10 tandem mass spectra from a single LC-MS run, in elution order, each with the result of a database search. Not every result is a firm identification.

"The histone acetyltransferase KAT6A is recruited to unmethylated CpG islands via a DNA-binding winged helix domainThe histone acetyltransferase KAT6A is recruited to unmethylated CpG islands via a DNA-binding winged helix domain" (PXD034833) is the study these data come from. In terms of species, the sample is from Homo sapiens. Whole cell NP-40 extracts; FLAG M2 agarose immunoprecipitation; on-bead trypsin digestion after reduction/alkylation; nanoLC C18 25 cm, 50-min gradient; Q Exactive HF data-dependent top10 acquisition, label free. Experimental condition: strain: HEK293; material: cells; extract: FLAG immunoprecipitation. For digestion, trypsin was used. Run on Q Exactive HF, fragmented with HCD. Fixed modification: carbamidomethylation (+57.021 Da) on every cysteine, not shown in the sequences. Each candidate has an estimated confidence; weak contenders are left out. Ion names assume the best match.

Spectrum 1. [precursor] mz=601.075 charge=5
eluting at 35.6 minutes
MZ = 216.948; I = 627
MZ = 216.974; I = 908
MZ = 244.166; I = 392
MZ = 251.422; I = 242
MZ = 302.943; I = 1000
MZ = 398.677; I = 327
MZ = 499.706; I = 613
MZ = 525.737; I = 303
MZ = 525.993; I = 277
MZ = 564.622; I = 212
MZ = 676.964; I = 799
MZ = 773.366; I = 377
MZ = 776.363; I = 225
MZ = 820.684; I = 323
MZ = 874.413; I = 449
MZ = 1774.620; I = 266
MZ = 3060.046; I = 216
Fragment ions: y2 (244.166), y7 (773.366), y8 (874.413), b6 2+ (398.677), b8 2+ (499.706), b17 3+ (676.964)
Peptide: SRHHYDSDEKSETRENGVTDDLDAPK
ID confidence: 60%

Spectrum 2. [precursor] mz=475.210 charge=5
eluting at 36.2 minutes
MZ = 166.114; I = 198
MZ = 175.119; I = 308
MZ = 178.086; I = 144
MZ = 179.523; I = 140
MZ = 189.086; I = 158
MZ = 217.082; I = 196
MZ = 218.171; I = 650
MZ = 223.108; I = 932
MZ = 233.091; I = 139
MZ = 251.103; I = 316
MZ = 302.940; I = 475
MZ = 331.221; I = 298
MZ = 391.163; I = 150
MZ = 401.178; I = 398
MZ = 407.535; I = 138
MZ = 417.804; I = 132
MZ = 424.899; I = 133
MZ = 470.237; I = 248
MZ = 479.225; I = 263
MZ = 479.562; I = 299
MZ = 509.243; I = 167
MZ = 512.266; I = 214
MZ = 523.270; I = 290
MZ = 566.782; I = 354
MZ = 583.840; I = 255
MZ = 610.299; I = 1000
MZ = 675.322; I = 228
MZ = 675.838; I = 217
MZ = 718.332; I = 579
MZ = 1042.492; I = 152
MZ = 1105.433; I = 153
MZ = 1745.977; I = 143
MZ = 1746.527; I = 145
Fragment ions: y1 (175.119), y2 (331.221), y2 2+ (166.114), y8 2+ (523.270), y9 2+ (566.782), y10 2+ (610.299), y12 2+ (718.332), y12 3+ (479.225), b2 (251.103), b2-H2O (233.091), b4-H2O (391.163), a2 (223.108), internal SE-CO (189.086), internal SE (217.082), y12 3+ iso1 (479.562)
Peptide: YSASYDSYSESSGYKNHDRR
ID confidence: 90%
Monoisotopic mass: 2371.0101 Da; Intensity explained: 57%

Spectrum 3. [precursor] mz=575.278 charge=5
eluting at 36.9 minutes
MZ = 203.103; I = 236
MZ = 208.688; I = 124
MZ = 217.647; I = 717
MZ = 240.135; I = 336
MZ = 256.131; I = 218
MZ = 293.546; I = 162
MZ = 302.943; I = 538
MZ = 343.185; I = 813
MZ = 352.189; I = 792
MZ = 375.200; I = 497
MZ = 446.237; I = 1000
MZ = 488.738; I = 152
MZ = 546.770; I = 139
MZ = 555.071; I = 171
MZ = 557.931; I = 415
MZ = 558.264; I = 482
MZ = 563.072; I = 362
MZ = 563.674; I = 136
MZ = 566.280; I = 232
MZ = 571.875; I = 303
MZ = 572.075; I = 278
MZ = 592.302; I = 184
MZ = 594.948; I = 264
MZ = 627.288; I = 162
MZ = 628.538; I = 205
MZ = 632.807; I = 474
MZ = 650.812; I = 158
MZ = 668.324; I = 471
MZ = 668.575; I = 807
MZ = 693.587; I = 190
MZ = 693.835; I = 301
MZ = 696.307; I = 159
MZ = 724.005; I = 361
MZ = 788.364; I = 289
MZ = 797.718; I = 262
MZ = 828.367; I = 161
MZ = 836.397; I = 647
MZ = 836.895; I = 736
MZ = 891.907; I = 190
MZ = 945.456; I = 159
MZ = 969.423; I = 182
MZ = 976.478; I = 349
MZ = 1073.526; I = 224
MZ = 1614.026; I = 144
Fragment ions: y3 (375.200), y4 (446.237), y6 2+ (352.189), y9 (976.478), y9 2+ (488.738), y15 2+ (836.397), y15 3+ (557.931), y21 3+ (797.718), y25 5+ (555.071), b2 (203.103), b9 (945.456), b10 (1073.526), b20 3+ (724.005), y6-H2O 2+ (343.185), y16-NH3 2+ (891.907), b3-H2O (256.131), b11-H2O 2+ (592.302), precursor-NH3 5+ (571.875), y15 3+ iso1 (558.264), precursor-NH3 5+ iso1 (572.075), y15 2+ iso1 (836.895)
Peptide: TTAAHTQSFKQPSCTHISADEKAAER
ID confidence: 90%
Monoisotopic mass: 2871.3570 Da; Intensity explained: 56%

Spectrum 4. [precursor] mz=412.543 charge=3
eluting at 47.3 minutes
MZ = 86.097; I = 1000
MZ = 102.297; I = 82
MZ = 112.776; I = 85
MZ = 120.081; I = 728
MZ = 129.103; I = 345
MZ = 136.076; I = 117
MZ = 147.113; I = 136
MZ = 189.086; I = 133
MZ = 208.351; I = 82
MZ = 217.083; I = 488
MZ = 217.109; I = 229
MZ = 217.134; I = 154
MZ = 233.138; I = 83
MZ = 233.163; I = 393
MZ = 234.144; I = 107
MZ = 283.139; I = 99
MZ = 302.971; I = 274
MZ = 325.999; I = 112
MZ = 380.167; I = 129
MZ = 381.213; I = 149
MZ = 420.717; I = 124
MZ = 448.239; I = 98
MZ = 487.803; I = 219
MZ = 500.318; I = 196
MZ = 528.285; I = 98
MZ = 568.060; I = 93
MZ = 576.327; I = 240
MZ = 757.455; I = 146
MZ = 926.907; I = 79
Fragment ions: y1 (147.113), y2 (234.144), y3 (381.213), y4 (528.285), b4 (380.167), y1-H2O (129.103), imm(L/I) (86.097), imm(F) (120.081)
Peptide: AHGNLGSAFFSK
ID confidence: 90%
Monoisotopic mass: 1234.6095 Da; Intensity explained: 43%

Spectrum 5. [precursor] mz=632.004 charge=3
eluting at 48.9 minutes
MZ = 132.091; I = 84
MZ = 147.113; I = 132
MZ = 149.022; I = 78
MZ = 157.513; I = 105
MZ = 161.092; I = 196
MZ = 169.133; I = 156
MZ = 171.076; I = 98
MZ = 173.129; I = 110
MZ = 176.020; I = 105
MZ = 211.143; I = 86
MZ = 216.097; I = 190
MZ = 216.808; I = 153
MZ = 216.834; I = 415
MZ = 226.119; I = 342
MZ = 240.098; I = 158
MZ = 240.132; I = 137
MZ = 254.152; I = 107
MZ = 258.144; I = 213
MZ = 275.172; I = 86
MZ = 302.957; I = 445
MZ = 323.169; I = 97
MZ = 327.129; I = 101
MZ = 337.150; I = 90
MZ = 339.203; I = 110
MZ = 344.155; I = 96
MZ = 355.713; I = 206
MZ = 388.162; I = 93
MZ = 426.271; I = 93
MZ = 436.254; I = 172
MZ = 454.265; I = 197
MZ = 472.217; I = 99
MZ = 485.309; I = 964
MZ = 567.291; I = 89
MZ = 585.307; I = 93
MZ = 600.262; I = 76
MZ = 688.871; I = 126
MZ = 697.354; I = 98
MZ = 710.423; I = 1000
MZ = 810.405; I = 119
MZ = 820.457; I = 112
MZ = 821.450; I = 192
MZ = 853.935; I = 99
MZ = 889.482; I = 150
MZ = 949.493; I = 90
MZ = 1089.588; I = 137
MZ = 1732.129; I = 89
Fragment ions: y1 (147.113), y2 (275.172), y4 (485.309), y6 (710.423), y6 2+ (355.713), b3 (258.144), b5 (454.265), b6 (585.307), y7-NH3 (821.450), y14-NH3 2+ (810.405), b3-H2O (240.132), b5-H2O (436.254), b6-H2O (567.291), a2 (173.129), a5 (426.271), internal PL (211.143), internal QS (216.097), internal QP (226.119), internal GPV (254.152), internal PQP (323.169), internal QPL (339.203), internal QQS (344.155), internal MQQ (388.162), internal QQSQ (472.217)
Peptide: LSGPVMQQSQQPQPLQK
ID confidence: 90%
Monoisotopic mass: 1892.9778 Da; Intensity explained: 61%

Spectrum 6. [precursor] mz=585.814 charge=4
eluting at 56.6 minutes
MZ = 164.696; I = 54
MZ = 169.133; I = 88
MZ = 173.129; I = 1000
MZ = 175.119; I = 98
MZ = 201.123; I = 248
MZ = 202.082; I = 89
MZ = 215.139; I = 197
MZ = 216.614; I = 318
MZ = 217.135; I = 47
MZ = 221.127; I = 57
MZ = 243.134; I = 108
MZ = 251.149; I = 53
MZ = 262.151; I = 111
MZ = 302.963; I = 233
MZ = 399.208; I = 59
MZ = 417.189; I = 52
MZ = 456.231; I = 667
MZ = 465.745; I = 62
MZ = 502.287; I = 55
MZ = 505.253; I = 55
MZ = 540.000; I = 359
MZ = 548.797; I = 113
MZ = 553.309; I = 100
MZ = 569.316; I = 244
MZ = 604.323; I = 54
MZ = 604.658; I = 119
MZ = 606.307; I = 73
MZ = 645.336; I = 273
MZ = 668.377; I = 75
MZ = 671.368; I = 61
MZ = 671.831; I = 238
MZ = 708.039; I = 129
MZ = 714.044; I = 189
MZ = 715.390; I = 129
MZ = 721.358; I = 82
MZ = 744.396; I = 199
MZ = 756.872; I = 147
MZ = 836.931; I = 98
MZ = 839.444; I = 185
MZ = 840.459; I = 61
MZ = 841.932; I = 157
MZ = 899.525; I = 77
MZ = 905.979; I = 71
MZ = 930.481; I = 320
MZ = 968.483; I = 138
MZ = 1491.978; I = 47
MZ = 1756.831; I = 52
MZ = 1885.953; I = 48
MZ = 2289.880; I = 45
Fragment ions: y1 (175.119), y2 (262.151), y3 (399.208), y4 (456.231), y5 (569.316), y6 (668.377), y8 (839.444), y9 (968.483), y10 2+ (548.797), y11 2+ (606.307), y12 2+ (671.831), y13 2+ (721.358), y14 2+ (756.872), y16 2+ (841.932), y17 2+ (905.979), y17 3+ (604.323), y20 3+ (714.044), b2 (201.123), b7 (715.390), b9 (899.525), b16 2+ (836.931), a2 (173.129), internal LE-CO (215.139), internal LE (243.134)
Peptide: SLESIKGIAVMDKEGNVLGHSR
ID confidence: 99%
Monoisotopic mass: 2339.2267 Da; Intensity explained: 60%

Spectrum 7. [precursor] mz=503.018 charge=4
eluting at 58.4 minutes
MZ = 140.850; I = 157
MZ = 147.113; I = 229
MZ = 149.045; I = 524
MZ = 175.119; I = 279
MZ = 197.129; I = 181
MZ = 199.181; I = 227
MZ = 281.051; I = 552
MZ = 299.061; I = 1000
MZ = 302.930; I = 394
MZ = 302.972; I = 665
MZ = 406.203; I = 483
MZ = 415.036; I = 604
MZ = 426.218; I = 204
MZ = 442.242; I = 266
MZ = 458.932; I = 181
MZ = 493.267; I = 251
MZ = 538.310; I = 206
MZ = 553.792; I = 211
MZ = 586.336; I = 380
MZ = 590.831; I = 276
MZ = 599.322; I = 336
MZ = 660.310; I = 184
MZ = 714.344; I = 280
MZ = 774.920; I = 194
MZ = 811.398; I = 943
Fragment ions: y1 (147.113), y5 (599.322), y6 (714.344), y7 (811.398), y7 2+ (406.203), b5 (660.310), b7-H2O 2+ (442.242), b10-H2O 2+ (590.831)
Peptide: NPRYEKLTPVPDSFFAK
ID confidence: 90%
Monoisotopic mass: 2008.0418 Da; Intensity explained: 33%

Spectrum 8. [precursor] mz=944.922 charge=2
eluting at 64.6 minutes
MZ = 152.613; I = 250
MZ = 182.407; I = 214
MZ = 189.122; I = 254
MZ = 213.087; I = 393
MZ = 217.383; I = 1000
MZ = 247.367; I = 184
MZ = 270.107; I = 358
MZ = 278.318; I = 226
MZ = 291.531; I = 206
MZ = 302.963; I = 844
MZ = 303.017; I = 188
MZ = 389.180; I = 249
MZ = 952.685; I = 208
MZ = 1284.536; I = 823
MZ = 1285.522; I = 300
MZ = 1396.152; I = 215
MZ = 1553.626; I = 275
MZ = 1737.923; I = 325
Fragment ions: y2 (189.122), b11 (1284.536), b14 (1553.626), internal PDG (270.107)
Peptide: VLQQGHFEDDDPDGFLG
ID confidence: 60%

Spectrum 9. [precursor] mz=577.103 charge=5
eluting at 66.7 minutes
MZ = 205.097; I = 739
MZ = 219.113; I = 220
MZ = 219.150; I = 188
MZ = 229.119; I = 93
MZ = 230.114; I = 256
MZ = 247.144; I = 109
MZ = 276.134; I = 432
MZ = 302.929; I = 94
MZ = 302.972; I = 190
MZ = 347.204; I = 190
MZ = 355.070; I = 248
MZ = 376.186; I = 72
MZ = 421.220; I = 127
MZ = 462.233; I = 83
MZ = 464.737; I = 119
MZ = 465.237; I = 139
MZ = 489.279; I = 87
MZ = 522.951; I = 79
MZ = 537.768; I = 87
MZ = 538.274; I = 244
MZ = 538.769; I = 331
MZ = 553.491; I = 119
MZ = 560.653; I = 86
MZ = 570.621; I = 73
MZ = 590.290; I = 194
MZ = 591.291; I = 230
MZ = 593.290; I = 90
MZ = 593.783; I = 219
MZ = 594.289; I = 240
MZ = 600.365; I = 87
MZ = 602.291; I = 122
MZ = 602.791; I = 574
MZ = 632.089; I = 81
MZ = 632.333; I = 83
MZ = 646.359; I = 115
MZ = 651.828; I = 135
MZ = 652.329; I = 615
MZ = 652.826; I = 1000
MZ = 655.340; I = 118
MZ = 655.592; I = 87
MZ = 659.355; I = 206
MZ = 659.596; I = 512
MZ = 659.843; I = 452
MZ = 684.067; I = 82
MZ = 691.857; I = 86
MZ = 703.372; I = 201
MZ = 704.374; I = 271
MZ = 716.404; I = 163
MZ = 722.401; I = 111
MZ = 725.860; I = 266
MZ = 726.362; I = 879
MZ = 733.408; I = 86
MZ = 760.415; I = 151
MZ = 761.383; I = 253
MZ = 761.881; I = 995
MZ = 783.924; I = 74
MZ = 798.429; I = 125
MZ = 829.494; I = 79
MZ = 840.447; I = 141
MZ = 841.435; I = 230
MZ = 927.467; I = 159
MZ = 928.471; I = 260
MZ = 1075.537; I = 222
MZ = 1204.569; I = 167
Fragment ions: y6 (716.404), y7 (829.494), y10 2+ (600.365), y12 2+ (733.408), y12 3+ (489.279), y13 2+ (783.924), y13 3+ (522.951), y14 3+ (560.653), y16 3+ (646.359), y17 3+ (684.067), y18 3+ (722.401), y19 3+ (760.415), y20 3+ (798.429), y23 3+ (927.467), b2 (230.114)
Peptide: TQQMNNDLEKLTHELEKIGLNKER
ID confidence: 90%
Monoisotopic mass: 2880.4764 Da; Intensity explained: 12%
Likely co-fragmented peptide: GFAFVEFSHLQDATR, charge 3, m/z 575.62; its peaks: b2 (205.097), b3 (276.134), y3 (347.204), y4 (462.233), y5 (590.290), y6 (703.372)

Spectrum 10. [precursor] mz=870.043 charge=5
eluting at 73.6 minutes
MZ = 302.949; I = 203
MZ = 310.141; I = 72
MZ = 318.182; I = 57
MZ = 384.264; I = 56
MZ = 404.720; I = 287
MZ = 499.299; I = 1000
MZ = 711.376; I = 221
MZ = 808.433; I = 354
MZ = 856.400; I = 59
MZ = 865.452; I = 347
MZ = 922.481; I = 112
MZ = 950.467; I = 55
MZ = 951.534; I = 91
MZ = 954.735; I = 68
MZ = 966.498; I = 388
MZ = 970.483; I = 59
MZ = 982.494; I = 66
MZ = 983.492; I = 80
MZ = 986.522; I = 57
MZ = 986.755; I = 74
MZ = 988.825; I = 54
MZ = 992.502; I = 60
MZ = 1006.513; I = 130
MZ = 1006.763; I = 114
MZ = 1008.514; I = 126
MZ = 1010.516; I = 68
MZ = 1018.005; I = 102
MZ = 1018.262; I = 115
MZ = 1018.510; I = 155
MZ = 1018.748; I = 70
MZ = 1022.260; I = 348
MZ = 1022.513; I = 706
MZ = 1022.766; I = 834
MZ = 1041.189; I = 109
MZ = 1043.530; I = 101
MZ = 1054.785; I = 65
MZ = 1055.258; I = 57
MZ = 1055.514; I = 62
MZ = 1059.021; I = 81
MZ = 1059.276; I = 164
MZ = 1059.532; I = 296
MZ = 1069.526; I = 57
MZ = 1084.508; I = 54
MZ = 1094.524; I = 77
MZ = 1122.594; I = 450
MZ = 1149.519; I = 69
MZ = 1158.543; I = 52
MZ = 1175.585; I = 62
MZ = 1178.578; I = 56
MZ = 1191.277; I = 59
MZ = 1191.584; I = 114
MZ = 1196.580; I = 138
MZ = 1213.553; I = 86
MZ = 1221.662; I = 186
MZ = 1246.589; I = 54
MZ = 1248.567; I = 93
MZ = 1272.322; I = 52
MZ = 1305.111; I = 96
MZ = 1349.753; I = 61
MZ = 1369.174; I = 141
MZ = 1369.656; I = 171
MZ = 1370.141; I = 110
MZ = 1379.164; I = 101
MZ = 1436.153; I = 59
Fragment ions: y4 (499.299), y6 (711.376), y7 (808.433), y7 2+ (404.720), y8 (865.452), y9 (966.498), y11 (1122.594), y12 (1221.662), y13 (1349.753), y31 3+ (1191.277), b3 (318.182), b23-H2O 2+ (1369.656), b23-NH3 2+ (1370.141), internal PPD (310.141), internal KVGV (384.264)
Peptide: LFGSQEIM[+15.9949]TEKDMELFRDIQEQALQKVGVTGPPDPQVR
ID confidence: 50%
Alternative assignments: LFGSQEIMTEKDM[+15.9949]ELFRDIQEQALQKVGVTGPPDPQVR - 40%